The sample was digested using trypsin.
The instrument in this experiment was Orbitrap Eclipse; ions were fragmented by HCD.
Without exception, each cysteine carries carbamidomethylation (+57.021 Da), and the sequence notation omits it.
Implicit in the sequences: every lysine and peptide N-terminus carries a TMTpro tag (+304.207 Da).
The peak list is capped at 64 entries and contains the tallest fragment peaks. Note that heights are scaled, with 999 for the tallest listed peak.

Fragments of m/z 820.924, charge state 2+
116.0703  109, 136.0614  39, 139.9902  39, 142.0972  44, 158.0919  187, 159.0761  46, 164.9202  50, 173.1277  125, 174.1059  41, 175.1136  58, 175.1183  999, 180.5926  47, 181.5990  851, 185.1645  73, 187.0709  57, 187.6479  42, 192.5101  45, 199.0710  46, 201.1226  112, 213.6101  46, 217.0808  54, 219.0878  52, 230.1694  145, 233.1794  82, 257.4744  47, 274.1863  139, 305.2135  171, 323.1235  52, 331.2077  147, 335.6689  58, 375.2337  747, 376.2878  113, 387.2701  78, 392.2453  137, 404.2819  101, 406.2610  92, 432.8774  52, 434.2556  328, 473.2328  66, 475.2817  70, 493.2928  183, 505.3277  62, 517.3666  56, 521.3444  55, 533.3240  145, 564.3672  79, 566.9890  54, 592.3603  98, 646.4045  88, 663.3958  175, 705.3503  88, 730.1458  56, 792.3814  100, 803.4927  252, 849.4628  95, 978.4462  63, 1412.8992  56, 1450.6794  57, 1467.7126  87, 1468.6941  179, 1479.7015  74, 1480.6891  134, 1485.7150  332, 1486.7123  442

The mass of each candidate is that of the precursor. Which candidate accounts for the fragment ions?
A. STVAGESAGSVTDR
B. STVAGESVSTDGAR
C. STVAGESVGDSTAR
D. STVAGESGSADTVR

Answer D: STVAGESGSADTVR. The counts of b and y ions that match are 9 for A, 9 for B, 9 for C and 11 for D.

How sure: 99%
Matched peaks: {"y1-NH3": 158.0919, "y1": 175.1183, "y2": 274.1863, "whole tag": 305.2135, "y3": 375.2337, "b1": 392.2453, "y4-NH3": 473.2328, "b2-H2O": 475.2817, "b2": 493.2928, "a3": 564.3672, "b3": 592.3603, "b4": 663.3958, "y7": 705.3503, "y8": 792.3814, "b6": 849.4628, "y10": 978.4462}